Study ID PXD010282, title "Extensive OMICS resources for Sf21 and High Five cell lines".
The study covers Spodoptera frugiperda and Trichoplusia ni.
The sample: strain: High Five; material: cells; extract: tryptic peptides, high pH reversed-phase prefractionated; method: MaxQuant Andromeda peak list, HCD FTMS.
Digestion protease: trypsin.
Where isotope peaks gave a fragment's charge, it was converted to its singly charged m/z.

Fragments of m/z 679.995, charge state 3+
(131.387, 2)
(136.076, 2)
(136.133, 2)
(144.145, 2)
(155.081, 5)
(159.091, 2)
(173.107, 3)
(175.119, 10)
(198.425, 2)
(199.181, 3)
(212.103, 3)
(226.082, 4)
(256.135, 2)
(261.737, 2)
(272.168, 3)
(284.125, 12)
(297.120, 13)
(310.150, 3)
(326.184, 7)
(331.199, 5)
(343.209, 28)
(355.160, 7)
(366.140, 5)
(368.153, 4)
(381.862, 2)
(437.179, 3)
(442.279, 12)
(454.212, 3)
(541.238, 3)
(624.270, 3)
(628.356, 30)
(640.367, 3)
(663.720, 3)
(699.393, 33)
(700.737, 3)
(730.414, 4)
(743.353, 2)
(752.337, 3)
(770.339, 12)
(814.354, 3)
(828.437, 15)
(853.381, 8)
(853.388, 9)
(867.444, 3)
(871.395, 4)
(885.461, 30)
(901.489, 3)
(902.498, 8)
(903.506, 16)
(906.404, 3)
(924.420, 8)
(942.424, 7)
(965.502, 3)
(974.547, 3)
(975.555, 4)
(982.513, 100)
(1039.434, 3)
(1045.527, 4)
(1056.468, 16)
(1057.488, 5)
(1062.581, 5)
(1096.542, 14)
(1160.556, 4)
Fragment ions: 175.119 y(1), 343.209 y(3), 442.279 y(4), 628.356 y(5), 699.393 y(6), 828.437 y(7), 885.461 y(8), 982.513 y(9), 1096.542 y(10), 310.150 b(3), 454.212 b(5), 541.238 b(6), 770.339 b(8), 871.395 b(9), 942.424 b(10), 1056.468 b(11), 326.184 y(3)-NH3, 867.444 y(8)-H2O, 155.081 b(2)-H2O, 624.270 b(7)-H2O, 752.337 b(8)-H2O, 853.381 b(9)-H2O, 924.420 b(10)-H2O, 1039.434 b(11)-NH3, 212.103 internal-NP, 284.125 internal-PGE, 355.160 internal-PGEA, 159.091 immonium W
Best match: TAHGSSTQTANPGEAWVPAR (confident)
Modifications: none | Formula: C86H132N28O30 | Calculated mass: 2036.9664 Da | Bond coverage: 14 of 19 | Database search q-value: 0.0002 | Species: Trichoplusia ni | Precursor neutral mass: 2036.963 Da | Order not fixed by the main ion series: T1-H3, G4-S5, T7-Q8, P18-A19